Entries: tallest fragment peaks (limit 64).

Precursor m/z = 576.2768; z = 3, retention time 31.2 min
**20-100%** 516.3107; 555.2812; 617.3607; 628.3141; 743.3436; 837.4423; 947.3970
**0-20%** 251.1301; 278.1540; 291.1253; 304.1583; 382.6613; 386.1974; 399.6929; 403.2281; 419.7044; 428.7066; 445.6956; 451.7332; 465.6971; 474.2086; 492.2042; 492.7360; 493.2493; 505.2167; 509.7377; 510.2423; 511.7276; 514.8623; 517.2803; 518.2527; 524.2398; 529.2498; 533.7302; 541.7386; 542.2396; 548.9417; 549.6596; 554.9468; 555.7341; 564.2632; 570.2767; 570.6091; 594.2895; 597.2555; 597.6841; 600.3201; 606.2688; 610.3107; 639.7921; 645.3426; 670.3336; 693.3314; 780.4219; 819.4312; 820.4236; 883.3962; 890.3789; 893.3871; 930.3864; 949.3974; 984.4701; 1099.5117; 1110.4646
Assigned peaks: 304.1583 [y2 +ER] | 403.2281 [y3 +V] | 516.3107 [y4 +I] | 617.3607 [y5 +T] | 780.4219 [y6 +Y] | 837.4423 [y7 +G] | 984.4701 [y8 +M(+15.99)] | 492.7360 [y8^2+] | 1099.5117 [y9 +D] | 529.2498 [b4] | 628.3141 [b5 +V] | 743.3436 [b6 +D] | 890.3789 [b7 +M(+15.99)] | 445.6956 [b7^2+] | 947.3970 [b8 +G] | 474.2086 [b8^2+] | 1110.4646 [b9 +Y] | 555.7341 [b9^2+] | 606.2688 [b10^2+ +T] | 386.1974 [y3-NH3] | 819.4312 [y7-H2O] | 820.4236 [y7-NH3] | 541.7386 [y9-NH3^2+] | 610.3107 [b5-H2O] | 883.3962 [b8-CH4SO] | 930.3864 [b8-NH3] | 465.6971 [b8-NH3^2+] | 597.2555 [b10-H2O^2+] | 600.3201 [a5] | 554.9468 [precursor-CH4SO^3+] | 570.2767 [precursor-H2O^3+] | 570.6091 [precursor-NH3^3+] | 555.2812 [precursor-CH4SO^3+ M+1]
Likeliest peptide: ERGWVDM(+15.99)GYTIVER
Probability correct: 0.99
Mods: oxidation on M7 | Calculated monoisotopic mass: 1725.8145 Da | Intensity explained: 75% | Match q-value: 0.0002 | Organism: Mycobacterium phage | Precursor neutral mass: 1725.809 Da | Residues whose order the peaks leave open: E1-W4, E13-R14

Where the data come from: The sample originates from Mycobacterium phage Bxb1. Sample conditions: material: purified phage particles; extract: SDS lysate, S-trap tryptic digest. Enzyme used for proteolysis: trypsin. The peptides were measured on timsTOF Pro 2.